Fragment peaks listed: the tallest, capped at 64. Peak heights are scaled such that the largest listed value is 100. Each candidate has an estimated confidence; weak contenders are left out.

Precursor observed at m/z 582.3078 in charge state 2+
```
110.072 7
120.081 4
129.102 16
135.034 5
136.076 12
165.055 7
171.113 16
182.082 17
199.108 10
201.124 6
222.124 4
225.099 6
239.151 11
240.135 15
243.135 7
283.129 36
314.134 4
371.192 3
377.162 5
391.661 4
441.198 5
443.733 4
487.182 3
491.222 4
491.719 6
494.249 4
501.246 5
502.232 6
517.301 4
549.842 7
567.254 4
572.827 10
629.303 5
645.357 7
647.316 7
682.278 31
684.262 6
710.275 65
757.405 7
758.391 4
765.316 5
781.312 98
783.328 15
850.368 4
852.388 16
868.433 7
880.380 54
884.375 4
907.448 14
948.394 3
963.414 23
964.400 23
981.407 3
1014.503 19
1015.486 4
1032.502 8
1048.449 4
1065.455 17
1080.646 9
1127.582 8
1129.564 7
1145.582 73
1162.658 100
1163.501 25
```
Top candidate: QKFDQKQEL
Certainty: fairly high
Other contenders: none
Theoretical neutral mass: 1162.5982 Da
Precursor error: +2.4 ppm
Matched intensity: 14%
Backbone bonds with an ion: 4 of 8
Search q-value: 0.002
Order not shown by the fragments: Q1-K2, F3-D4, K6-E8
Interpreted peaks:
  517.30 y4
  645.36 y5
  907.45 y7
  647.32 b5
  1032.50 b8
  243.14 y2-18
  371.19 y3-18
  239.15 b2-18
  240.14 b2-17
  501.25 b4-18
  502.23 b4-17
  629.30 b5-18
  757.41 b6-18
  758.39 b6-17
  443.73 b7-17^2
  1014.50 b8-18
  1015.49 b8-17
  120.08 immonium F
Probable co-eluting peptide: PTDGDSHAVTY (2+), giving y1 182.08, b2 199.11, y2 283.13, b3 314.13, b7 710.28, b8 781.31, b9 880.38, y9 964.40, y10 1065.46

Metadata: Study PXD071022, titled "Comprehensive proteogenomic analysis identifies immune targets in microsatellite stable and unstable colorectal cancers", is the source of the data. Sample origin: Homo sapiens. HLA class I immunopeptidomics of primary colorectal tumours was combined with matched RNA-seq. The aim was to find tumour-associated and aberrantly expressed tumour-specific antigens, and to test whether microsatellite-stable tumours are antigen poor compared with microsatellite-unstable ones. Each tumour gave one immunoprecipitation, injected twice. Sample details: material: primary tumor tissue (colon); clinical group: colorectal adenocarcinoma; extract: HLA class I peptides (W6/32 immunoprecipitation). Enzyme field: none; sample not digested. Instrument for these spectra: Orbitrap Ascend.